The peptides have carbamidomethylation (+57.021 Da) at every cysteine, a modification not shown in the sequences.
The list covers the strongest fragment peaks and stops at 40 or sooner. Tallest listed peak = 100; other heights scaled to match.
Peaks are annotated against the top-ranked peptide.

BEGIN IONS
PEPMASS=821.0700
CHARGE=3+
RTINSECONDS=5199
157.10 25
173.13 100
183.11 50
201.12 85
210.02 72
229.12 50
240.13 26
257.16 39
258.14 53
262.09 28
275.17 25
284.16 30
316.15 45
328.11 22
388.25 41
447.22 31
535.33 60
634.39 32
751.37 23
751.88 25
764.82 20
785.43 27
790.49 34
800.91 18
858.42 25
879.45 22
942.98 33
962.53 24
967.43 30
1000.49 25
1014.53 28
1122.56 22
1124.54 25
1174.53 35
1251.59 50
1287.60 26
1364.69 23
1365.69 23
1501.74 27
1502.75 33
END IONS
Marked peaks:
- y2, 275.17
- y3, 388.25
- y4, 535.33
- y5, 634.39
- y7, 790.49
- y9, 962.53
- y10, 1122.56
- y11, 1251.59
- y12, 1364.69
- y13, 1501.74
- y13^2, 751.37
- y14^2, 800.91
- y18^2, 942.98
- y19^2, 1000.49
- b2, 201.12
- y2-18, 257.16
- y2-17, 258.14
- b2-18, 183.11
- b3-18, 284.16
- a2, 173.13
- internal GV, 157.10
- internal TC, 262.09
- y12 M+1, 1365.69
- y13 M+1, 1502.75
Best match: VTTCDGAGVVHLECGDGVVFLQK - very strong
PTMs: only the fixed ones
Chemical formula: C105H169N29O35S2
Intensity explained: 64%
Protein match: L-rhamnose-binding lectin CSL1 isoform X1 (LOC106608489, A0A1S3SC33)
Position in protein: 132-154
Protein's organism: Salmo salar
Observed mass: 2460.188 Da

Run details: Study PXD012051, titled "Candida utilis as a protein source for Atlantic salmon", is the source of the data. The sample is from Salmo salar. Sample details: material: blood plasma. Cleavage enzyme: trypsin. Acquired on Q Exactive.